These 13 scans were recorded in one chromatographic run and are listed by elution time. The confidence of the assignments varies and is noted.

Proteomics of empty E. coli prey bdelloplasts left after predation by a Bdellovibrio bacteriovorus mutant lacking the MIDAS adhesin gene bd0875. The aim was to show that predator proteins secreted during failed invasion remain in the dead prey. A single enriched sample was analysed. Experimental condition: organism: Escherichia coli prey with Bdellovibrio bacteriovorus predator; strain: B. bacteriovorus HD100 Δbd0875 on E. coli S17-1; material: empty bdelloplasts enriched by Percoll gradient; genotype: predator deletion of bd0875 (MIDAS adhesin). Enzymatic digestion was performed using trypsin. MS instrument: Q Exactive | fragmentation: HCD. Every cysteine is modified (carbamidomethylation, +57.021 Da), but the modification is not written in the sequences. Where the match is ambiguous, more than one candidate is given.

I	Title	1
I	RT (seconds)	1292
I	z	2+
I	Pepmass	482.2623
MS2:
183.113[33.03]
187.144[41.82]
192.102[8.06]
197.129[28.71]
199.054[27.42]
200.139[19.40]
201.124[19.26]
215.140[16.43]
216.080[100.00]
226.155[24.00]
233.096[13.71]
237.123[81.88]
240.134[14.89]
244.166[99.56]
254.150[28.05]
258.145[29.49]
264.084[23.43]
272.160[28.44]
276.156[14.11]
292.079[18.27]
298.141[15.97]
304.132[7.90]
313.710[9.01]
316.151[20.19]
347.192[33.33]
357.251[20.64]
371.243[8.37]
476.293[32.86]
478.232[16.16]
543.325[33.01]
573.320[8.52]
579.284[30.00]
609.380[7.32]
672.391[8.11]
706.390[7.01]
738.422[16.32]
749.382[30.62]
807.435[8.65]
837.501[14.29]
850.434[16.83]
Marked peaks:
| m/z | ion |
|---|---|
| 187.144 | a2 |
| 197.129 | b2-H2O |
| 215.140 | b2 |
| 233.096 | TM internal |
| 244.166 | a3 |
| 254.150 | b3-H2O |
| 258.145 | y2-H2O |
| 272.160 | b3 |
| 276.156 | y2 |
| 304.132 | TMA internal |
| 347.192 | y3 |
| 478.232 | y4 |
| 579.284 | y5 |
| 749.382 | y7 |
| 850.434 | y8 |
Possible identities: {"LTGLTMAEK": "99%"}
Mods: none | Elemental formula: C41H74N10O14S | Share of listed intensity explained: 43% | Observed mass: 962.510 Da | Peptide ends: one end was not made by the enzyme | Order not fixed by the main ion series: E8-K9

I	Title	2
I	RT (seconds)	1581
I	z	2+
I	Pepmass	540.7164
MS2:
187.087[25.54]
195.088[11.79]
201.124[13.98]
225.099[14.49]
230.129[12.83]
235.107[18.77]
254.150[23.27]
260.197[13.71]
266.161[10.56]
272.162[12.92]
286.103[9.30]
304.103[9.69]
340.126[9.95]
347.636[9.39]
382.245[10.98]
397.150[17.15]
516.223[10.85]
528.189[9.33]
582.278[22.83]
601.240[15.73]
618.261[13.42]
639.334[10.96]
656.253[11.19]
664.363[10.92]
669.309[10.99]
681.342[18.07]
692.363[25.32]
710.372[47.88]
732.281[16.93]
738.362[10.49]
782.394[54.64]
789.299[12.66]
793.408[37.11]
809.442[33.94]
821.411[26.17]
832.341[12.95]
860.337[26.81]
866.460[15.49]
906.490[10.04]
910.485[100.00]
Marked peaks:
| m/z | ion |
|---|---|
| 656.253 | b7 |
| 832.341 | a9 |
| 860.337 | b9 |
Possible identities: {"AGMDSHGFGMA": "55%"}
Observed mass: 1079.418 Da

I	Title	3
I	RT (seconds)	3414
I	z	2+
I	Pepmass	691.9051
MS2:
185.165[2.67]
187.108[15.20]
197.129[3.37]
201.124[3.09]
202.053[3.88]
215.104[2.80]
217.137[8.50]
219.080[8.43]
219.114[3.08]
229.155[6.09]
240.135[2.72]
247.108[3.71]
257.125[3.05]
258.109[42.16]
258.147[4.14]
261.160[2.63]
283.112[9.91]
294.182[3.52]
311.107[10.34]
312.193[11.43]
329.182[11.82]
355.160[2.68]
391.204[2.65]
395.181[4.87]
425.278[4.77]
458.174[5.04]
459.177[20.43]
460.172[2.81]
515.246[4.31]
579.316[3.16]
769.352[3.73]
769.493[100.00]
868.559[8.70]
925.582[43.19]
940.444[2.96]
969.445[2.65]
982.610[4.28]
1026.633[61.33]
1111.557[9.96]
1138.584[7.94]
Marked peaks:
| m/z | ion |
|---|---|
| 187.108 | DV-CO internal |
| 197.129 | VP internal |
| 201.124 | VT internal |
| 215.104 | DV internal |
| 240.135 | VTG-H2O internal |
| 258.109 | b3 |
| 258.147 | VTG internal |
| 294.182 | PTL-H2O internal |
| 312.193 | PTL internal |
| 425.278 | PTLL internal |
| 515.246 | b6 |
| 769.493 | y7 |
| 868.559 | y8 |
| 925.582 | y9 |
| 1026.633 | y10 |
Possible identities: {"AADVTGVPTLLVAR": "90%"}
Mods: none | Elemental formula: C61H107N17O19 | Share of listed intensity explained: 68% | Observed mass: 1381.796 Da | Peptide ends: one end was not made by the enzyme | Order not fixed by the main ion series: A1-D3, P8-R14

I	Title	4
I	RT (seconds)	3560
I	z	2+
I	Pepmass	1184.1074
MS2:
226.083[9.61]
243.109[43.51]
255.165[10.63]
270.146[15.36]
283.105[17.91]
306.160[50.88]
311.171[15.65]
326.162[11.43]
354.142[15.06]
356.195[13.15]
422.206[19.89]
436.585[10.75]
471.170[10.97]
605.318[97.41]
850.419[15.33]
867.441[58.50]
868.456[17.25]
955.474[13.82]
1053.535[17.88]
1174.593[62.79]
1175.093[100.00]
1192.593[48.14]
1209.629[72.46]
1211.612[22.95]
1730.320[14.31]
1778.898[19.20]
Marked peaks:
| m/z | ion |
|---|---|
| 226.083 | b2-NH3 |
| 243.109 | b2 |
| 270.146 | TAP internal |
| 306.160 | y2 |
| 356.195 | b3 |
| 850.419 | y7-NH3 |
| 867.441 | y7 |
| 1053.535 | y18-NH3^2+ |
| 1174.593 | parent-NH3^2+ |
| 1175.093 | parent-NH3^2+ isotope |
| 1192.593 | y9-NH3 |
| 1209.629 | y9 |
Possible identities: {"QNLTAPATMIDWRPVVHEMR at M+2": "90%"}
Mods: none | Elemental formula: C103H165N31O29S2 | Share of listed intensity explained: 63% | Observed mass: 2366.200 Da (M+2 peak) | Order not fixed by the main ion series: Q1-N2, T4-D11, W12-R13, P14-E18, M19-R20

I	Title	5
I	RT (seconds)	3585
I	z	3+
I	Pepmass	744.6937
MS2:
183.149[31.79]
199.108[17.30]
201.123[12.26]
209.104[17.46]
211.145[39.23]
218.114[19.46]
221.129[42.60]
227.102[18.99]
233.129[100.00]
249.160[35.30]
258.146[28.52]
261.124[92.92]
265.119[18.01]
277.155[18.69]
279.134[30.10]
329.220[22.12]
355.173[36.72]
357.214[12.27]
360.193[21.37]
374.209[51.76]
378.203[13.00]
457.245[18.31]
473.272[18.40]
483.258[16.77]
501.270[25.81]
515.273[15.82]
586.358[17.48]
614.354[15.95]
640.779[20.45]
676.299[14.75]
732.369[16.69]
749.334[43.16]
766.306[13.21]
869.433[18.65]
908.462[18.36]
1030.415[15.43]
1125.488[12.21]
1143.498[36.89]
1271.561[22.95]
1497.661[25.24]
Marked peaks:
| m/z | ion |
|---|---|
| 183.149 | a2 |
| 211.145 | b2 |
| 218.114 | y2 |
| 355.173 | y3 |
| 360.193 | YIT-H2O internal |
| 374.209 | b3 |
| 378.203 | YIT internal |
| 732.369 | y6 |
| 749.334 | y13^2+ |
| 869.433 | y7 |
| 1271.561 | y11 |
| 1497.661 | y13 |
Possible identities: {"LPYITFPEGSEEHTYLHAQ": "90%"}
Mods: none | Elemental formula: C103H146N24O32 | Share of listed intensity explained: 32% | Observed mass: 2231.059 Da | Peptide ends: one end was not made by the enzyme | Order not fixed by the main ion series: L1-P2, I4-F6, P7-E8, G9-E12, T14-L16, A18-Q19

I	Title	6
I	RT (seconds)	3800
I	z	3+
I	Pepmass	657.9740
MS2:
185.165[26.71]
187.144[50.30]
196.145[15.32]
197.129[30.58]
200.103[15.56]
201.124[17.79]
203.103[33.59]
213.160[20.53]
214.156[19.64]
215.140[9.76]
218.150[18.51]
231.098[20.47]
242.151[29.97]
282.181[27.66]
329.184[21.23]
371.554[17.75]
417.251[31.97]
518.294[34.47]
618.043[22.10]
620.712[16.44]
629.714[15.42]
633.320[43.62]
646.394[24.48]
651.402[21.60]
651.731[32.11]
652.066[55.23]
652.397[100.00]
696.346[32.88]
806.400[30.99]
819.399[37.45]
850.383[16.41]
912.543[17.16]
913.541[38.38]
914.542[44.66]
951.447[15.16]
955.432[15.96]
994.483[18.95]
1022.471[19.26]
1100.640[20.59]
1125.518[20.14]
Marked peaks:
| m/z | ion |
|---|---|
| 201.124 | y2-NH3 |
| 203.103 | a2 |
| 218.150 | y2 |
| 231.098 | b2 |
| 329.184 | y3-NH3 |
| 417.251 | y4 |
| 518.294 | y5 |
| 633.320 | y6 |
| 819.399 | y7 |
| 850.383 | b7 |
| 951.447 | b8 |
| 994.483 | a9 |
| 1022.471 | b9 |
Possible identities: {"TEQLQLDTAMWDTAQAK with a sodium ion in place of a proton (+21.982 Da); the site is not settled": "90%"}
Observed mass: 1970.900 Da

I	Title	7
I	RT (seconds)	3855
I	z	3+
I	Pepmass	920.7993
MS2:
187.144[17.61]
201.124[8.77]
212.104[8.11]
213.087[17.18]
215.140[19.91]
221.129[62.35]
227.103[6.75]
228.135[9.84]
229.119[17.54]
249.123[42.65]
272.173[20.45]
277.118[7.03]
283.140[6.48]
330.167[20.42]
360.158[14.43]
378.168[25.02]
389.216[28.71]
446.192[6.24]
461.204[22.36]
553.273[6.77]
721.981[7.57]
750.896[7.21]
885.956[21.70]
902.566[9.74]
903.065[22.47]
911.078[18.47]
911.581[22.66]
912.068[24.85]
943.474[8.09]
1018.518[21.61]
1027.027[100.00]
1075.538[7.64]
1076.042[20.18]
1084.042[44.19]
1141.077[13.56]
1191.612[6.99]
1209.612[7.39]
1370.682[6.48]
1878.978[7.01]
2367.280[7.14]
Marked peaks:
| m/z | ion |
|---|---|
| 187.144 | TI-CO internal |
| 201.124 | TV internal |
| 212.104 | NP internal |
| 215.140 | TI internal |
| 221.129 | a2 |
| 228.135 | IN internal |
| 249.123 | b2 |
| 277.118 | FE internal |
| 283.140 | NPA internal |
| 360.158 | b3-H2O |
| 378.168 | b3 |
| 389.216 | y3 |
| 461.204 | b4-H2O |
| 553.273 | PANGNV internal |
| 750.896 | y14^2+ |
| 885.956 | y17^2+ |
| 1018.518 | y20-NH3^2+ |
| 1027.027 | y20^2+ |
| 1075.538 | y21-NH3^2+ |
| 1076.042 | y21-NH3^2+ isotope |
| 1084.042 | y21^2+ |
| 1370.682 | y13-NH3 |
Possible identities: {"TFETINPANGNVLATVQAAGREDVDR at M+2": "80%", "TFETIN[Deamidated]PANGNVLATVQAAGREDVDR at M+1": "5%"}
Deamidation and a 13C precursor both add about 1 Da.
Observed mass: 2759.376 Da (M+2 peak)

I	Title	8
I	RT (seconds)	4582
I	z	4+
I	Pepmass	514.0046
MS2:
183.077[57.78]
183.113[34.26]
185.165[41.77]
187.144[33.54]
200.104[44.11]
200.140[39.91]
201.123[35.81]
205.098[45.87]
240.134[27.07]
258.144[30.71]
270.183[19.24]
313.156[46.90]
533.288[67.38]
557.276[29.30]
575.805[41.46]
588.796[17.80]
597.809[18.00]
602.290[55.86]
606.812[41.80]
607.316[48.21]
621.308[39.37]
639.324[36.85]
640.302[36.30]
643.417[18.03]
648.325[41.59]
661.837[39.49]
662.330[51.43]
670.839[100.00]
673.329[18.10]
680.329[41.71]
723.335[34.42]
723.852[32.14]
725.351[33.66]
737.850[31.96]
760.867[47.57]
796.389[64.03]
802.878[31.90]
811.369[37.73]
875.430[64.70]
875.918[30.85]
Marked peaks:
| m/z | ion |
|---|---|
| 200.104 | AAG internal |
| 205.098 | b2 |
| 258.144 | y2-H2O |
| 270.183 | VAV internal |
| 640.302 | y13^2+ |
| 725.351 | y15^2+ |
| 760.867 | y16^2+ |
| 796.389 | y17^2+ |
| 875.430 | y19^2+ |
Possible identities: {"FGVSAAAAVAVAAGPVEAAEEK and a calcium ion in place of two protons (+37.947 Da), position not fixed by the fragments": "40%"}
Observed mass: 2051.989 Da

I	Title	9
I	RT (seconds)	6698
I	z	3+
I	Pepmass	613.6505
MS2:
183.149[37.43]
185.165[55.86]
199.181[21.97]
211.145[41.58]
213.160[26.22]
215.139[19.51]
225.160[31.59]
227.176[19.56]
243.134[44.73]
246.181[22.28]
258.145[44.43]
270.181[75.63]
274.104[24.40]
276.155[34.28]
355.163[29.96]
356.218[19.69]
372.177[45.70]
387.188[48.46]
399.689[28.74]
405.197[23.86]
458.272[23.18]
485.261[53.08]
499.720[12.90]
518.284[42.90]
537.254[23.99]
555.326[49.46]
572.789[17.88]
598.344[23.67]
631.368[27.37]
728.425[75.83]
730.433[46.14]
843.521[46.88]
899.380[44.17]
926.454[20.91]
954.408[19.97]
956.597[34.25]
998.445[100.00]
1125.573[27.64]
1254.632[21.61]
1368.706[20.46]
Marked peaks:
| m/z | ion |
|---|---|
| 258.145 | y2-H2O |
| 274.104 | GDT internal |
| 276.155 | y2 |
| 355.163 | b4-H2O |
| 356.218 | LLE internal |
| 372.177 | LEE internal |
| 387.188 | y3-H2O |
| 405.197 | y3 |
| 485.261 | LLEE internal |
| 518.284 | y4 |
| 631.368 | y5 |
| 728.425 | y6 |
| 998.445 | b9 |
| 1125.573 | y9 |
| 1254.632 | y10 |
Possible identities: {"VGDTVIEFDLPLLEEK with a sodium ion in place of a proton (+21.982 Da); the site is not settled": "90%"}
Observed mass: 1837.930 Da

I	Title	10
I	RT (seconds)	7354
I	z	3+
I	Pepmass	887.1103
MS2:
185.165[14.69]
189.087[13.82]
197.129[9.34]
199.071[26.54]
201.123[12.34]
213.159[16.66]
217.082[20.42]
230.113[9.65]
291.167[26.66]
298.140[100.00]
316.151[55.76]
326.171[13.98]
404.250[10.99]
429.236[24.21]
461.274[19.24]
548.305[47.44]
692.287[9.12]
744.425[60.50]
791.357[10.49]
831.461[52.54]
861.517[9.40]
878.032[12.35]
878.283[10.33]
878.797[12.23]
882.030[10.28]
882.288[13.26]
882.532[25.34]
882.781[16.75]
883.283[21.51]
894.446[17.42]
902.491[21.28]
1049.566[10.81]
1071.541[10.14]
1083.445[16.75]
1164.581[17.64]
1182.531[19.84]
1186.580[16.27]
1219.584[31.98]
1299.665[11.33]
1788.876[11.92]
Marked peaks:
| m/z | ion |
|---|---|
| 185.165 | VL-CO internal |
| 189.087 | a2 |
| 197.129 | PV internal |
| 199.071 | b2-H2O |
| 201.123 | TV internal |
| 213.159 | VL internal |
| 217.082 | b2 |
| 291.167 | y3 |
| 298.140 | b3-H2O |
| 316.151 | b3 |
| 404.250 | y4 |
| 429.236 | b4 |
| 461.274 | y5 |
| 548.305 | y6 |
| 744.425 | y8 |
| 831.461 | y9 |
| 894.446 | y17^2+ |
| 902.491 | y10 |
| 1049.566 | y11 |
| 1164.581 | y12 |
| 1219.584 | b11 |
Possible identities: {"DTVLVENTPIDYLDFASPVSGLGSK and a sodium ion in place of a proton (+21.982 Da), position not fixed by the fragments": "90%"}
Observed mass: 2658.309 Da

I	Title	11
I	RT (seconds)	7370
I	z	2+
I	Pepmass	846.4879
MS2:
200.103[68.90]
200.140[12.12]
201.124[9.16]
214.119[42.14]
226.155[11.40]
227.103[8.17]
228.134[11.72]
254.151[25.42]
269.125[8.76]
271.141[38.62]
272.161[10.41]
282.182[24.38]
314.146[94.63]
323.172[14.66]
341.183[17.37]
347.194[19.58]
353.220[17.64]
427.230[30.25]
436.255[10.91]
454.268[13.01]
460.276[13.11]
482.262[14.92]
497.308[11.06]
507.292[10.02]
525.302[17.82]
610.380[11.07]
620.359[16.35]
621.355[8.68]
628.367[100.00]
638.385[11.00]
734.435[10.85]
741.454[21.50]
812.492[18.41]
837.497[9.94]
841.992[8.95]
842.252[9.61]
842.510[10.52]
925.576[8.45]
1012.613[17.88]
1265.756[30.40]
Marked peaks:
| m/z | ion |
|---|---|
| 200.103 | b2 |
| 200.140 | NL-CO internal |
| 201.124 | SI internal |
| 214.119 | VN internal |
| 228.134 | NL internal |
| 254.151 | PGV internal |
| 272.161 | SIA internal |
| 282.182 | ALP internal |
| 314.146 | b3 |
| 341.183 | PGVS internal |
| 347.194 | y3 |
| 353.220 | ALPA internal |
| 427.230 | b4 |
| 454.268 | PGVSI internal |
| 460.276 | y4 |
| 482.262 | PALAE internal |
| 525.302 | PGVSIA internal |
| 628.367 | y6 |
| 741.454 | y7 |
| 812.492 | y8 |
| 837.497 | parent-H2O^2+ |
| 925.576 | y9 |
| 1012.613 | y10 |
| 1265.756 | y13 |
Possible identities: {"[Carbamyl]-GVNLPGVSIALPALAEK": "85%"}
Mods: carbamylation on the N-terminus | Elemental formula: C76H130N20O23 | Share of listed intensity explained: 76% | Observed mass: 1690.961 Da | Order not fixed by the main ion series: G1-V2, P5-V7, P12-A13, A15-K17

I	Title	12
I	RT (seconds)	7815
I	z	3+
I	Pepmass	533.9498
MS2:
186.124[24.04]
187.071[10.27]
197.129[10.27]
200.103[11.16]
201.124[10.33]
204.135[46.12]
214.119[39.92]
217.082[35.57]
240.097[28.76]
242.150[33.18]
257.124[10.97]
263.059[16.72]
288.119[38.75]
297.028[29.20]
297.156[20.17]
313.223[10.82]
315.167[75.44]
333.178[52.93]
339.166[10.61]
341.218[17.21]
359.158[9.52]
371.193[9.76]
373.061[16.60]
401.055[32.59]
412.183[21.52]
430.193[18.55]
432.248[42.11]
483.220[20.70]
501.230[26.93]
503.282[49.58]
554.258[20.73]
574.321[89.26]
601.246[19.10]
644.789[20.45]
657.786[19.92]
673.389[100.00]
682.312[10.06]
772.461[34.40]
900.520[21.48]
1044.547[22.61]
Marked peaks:
| m/z | ion |
|---|---|
| 186.124 | a2 |
| 187.071 | DA internal |
| 200.103 | AQ internal |
| 204.135 | y2 |
| 214.119 | b2 |
| 217.082 | TD internal |
| 242.150 | VAA internal |
| 257.124 | QQ internal |
| 288.119 | TDA internal |
| 297.156 | b3-H2O |
| 315.167 | b3 |
| 333.178 | y3 |
| 341.218 | VVAA internal |
| 359.158 | TDAA internal |
| 371.193 | AAVE internal |
| 412.183 | b4-H2O |
| 430.193 | b4 |
| 432.248 | y4 |
| 483.220 | b5-H2O |
| 501.230 | b5 |
| 503.282 | y5 |
| 554.258 | b6-H2O |
| 574.321 | y6 |
| 673.389 | y7 |
| 682.312 | b7-H2O |
| 772.461 | y8 |
| 900.520 | y9 |
Possible identities: {"[Carbamyl]-GLTDAAQQVVAAVEGK": "85%"}
Mods: carbamylation on the N-terminus | Elemental formula: C67H114N20O25 | Share of listed intensity explained: 78% | Observed mass: 1598.828 Da | Order not fixed by the main ion series: G1-L2, A6-Q7, G15-K16

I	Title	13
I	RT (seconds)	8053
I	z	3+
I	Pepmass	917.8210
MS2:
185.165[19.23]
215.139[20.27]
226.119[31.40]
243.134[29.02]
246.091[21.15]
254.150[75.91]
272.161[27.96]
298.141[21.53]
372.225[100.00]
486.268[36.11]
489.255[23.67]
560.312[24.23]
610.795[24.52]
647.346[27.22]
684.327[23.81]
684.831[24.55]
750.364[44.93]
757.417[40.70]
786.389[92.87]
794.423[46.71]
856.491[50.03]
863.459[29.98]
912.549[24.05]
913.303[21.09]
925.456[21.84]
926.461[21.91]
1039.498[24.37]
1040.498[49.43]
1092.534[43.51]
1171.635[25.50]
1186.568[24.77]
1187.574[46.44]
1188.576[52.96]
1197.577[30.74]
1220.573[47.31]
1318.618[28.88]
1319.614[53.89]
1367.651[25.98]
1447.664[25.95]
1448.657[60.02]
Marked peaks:
| m/z | ion |
|---|---|
| 254.150 | SAI-H2O internal |
| 272.161 | SAI internal |
| 372.225 | y3 |
| 486.268 | y4 |
| 489.255 | b4 |
| 610.795 | b10^2+ |
| 684.327 | b11^2+ |
| 684.831 | b11^2+ isotope |
| 750.364 | b6 |
| 757.417 | y7 |
| 856.491 | y8 |
| 863.459 | b7 |
| 1092.534 | b9 |
| 1171.635 | y11 |
| 1220.573 | b10 |
| 1367.651 | b11 |
Possible identities: {"RFGQNFLNDQFVIDSIVSAINPQK at M+1": "90%"}
Mods: none | Elemental formula: C124H192N34O37 | Share of listed intensity explained: 44% | Observed mass: 2750.441 Da (M+1 peak) | Order not fixed by the main ion series: R1-Q4, N5-F6, N8-D9, V12-I13, D14-I16, S18-I20, P22-K24